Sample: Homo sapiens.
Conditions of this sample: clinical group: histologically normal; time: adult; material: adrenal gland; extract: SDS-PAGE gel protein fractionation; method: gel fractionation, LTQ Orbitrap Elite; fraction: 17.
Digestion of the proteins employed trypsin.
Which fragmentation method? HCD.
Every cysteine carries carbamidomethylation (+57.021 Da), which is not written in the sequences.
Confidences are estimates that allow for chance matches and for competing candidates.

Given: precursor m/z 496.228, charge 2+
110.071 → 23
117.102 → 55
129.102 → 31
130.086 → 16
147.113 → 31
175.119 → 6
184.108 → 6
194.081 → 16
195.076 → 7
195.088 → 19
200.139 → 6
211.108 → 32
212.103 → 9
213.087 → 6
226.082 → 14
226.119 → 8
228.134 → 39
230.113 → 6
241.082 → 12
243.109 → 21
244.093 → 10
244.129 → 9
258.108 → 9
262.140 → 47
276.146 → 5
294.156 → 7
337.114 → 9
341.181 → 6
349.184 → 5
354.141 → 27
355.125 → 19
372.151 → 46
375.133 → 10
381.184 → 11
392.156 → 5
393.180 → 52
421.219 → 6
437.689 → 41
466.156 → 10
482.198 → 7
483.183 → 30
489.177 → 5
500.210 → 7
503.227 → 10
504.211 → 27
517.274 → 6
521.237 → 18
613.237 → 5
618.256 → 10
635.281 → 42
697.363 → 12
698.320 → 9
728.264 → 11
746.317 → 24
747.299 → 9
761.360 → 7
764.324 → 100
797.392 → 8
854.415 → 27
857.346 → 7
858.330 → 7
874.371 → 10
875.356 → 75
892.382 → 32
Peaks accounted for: 147.113 y1; 262.140 y2; 393.180 y3; 521.237 y4; 635.281 y5; 764.324 y6; 892.382 y7; 228.134 b2; 129.102 y1-H2O; 130.086 y1-NH3; 244.129 y2-H2O; 503.227 y4-H2O; 504.211 y4-NH3; 618.256 y5-NH3; 746.317 y6-H2O; 747.299 y6-NH3; 874.371 y7-H2O; 875.356 y7-NH3; 437.689 y7-H2O²⁺; 211.108 b2-NH3; 200.139 a2; 226.082 int. EN-H2O; 230.113 int. QE-CO; 243.109 int. NQ; 244.093 int. EN; 258.108 int. QE; 354.141 int. QEN-H2O; 372.151 int. QEN; 375.133 int. QMD; 489.177 int. NQMD; 500.210 int. QENQ
Match: VQENQMDK
Est. probability: 99%
Modifications: none
Elemental formula: C39H66N12O16S
Calculated mass: 990.4440 Da
Share of listed intensity explained: 68%
Source protein: Secretogranin-1 (CHGB, P05060)